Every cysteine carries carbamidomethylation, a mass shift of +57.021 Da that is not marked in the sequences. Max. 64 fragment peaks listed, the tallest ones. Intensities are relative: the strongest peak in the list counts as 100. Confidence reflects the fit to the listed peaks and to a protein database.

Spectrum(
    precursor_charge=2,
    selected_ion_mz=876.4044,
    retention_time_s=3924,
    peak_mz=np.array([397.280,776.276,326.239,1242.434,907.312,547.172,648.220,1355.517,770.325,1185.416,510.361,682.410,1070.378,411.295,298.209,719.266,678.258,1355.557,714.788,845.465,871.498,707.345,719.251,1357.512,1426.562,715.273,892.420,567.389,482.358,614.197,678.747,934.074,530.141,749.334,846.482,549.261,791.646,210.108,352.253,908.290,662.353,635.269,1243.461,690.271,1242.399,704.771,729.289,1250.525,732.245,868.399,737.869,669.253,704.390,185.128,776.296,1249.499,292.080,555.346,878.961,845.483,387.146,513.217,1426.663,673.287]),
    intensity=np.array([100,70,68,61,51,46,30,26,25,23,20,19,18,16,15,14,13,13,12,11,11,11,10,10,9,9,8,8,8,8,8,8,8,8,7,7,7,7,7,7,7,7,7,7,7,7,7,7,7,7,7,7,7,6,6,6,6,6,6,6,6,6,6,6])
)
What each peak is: {"y(3) +HAC": 387.146, "y(4) +C": 547.172, "y(5) +T": 648.220, "y(6) +A": 719.266, "y(7) +G": 776.276, "y(8) +M": 907.312, "y(9) +Y": 1070.378, "y(10) +D": 1185.416, "y(11) +G": 1242.434, "y(12) +L": 1355.517, "y(12)²⁺": 678.258, "y(13) +A": 1426.562, "y(14)²⁺ +L": 770.325, "b(3) +VIL": 326.239, "b(4) +A": 397.280, "b(5) +L": 510.361, "b(6) +G": 567.389, "b(7) +D": 682.410, "b(8) +Y": 845.483, "y(12)-H2O²⁺": 669.253, "y(13)-H2O²⁺": 704.771, "internal LA": 185.128, "internal ILAL": 411.295}
Suggested sequence: VILALGDYMGATCHAC
ID confidence: 99%
Other candidates: none
Calculated monoisotopic mass: 1750.7841 Da; Bonds covered: 12 of 15; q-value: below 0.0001; Organism: Homo sapiens; Specificity: one end was not made by the enzyme; Order not fixed by the main ion series: V1-I2, H14-C16

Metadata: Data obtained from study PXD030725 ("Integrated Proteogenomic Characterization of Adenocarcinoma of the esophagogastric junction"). The sample originates from Homo sapiens. Sample details: material: esophagogastric junction tissue. The digestion used trypsin. For these measurements the instrument was autoflex.